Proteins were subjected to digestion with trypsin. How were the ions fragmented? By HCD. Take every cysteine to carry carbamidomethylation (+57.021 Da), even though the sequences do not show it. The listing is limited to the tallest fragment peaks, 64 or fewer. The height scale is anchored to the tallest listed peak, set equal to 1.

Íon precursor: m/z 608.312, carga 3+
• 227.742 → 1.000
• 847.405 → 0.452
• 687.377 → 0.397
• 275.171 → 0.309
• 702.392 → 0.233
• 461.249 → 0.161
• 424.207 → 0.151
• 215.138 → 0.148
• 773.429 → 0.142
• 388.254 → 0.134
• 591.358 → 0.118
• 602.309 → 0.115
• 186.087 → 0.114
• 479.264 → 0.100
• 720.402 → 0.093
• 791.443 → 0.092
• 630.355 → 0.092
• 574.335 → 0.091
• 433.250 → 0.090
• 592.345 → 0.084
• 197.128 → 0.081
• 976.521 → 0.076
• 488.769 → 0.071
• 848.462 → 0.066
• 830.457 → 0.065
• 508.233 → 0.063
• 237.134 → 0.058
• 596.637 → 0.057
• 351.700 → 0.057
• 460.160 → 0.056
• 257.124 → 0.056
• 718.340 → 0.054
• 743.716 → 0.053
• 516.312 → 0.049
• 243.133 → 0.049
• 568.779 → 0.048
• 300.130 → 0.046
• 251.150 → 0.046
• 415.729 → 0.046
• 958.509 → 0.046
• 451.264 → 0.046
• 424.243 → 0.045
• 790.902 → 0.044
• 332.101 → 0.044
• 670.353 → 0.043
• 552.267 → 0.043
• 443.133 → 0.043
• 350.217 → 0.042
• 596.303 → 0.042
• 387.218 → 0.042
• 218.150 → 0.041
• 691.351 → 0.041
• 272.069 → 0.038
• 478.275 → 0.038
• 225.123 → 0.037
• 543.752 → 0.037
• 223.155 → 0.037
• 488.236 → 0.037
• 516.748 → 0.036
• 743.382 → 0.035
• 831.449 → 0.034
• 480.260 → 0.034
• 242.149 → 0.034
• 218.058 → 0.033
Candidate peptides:
#1 EIVHIQAGQCGNQIGAK (50%)
#2 EIVHLQAGQCGNQIGAK (50%)
Measured neutral mass: 1821.914 Da
Peaks accounted for (best match): 218.150 y2+ +AK, 275.171 y3+ +G, 388.254 y4+ +I, 516.312 y5+ +Q, 630.355 y6+ +N, 687.377 y7+ +G, 847.405 y8+ +C, 424.207 y8++, 488.236 y9++ +Q, 516.748 y10++ +G, 552.267 y11++ +A, 790.902 y15++, 243.133 b2+ +EI, 479.264 b4+ +VH, 592.345 b5+ +I, 720.402 b6+ +Q, 791.443 b7+ +A, 848.462 b8+ +G, 976.521 b9+ +Q, 488.769 b9++, 568.779 b10++ +C, 718.340 b13++ +GNQ, 670.353 y7-NH3+, 508.233 y10-NH3++, 543.752 y11-NH3++, 225.123 b2-H2O+, 461.249 b4-H2O+, 574.335 b5-H2O+, 702.392 b6-H2O+, 351.700 b6-H2O++, 773.429 b7-H2O+, 387.218 b7-H2O++, 830.457 b8-H2O+, 415.729 b8-H2O++, 958.509 b9-H2O+, 215.138 a2+, 451.264 a4+, 602.309 prec-H2O+++, 186.087 int. GQ, 218.058 int. CG, 223.155 int. HI-CO, 237.134 int. VH, 242.149 int. IQ, 251.150 int. HI, 257.124 int. QAG, 300.130 int. GNQ, 332.101 int. CGN, 350.217 int. IVH, 460.160 int. QCGN, 478.275 int. VHIQ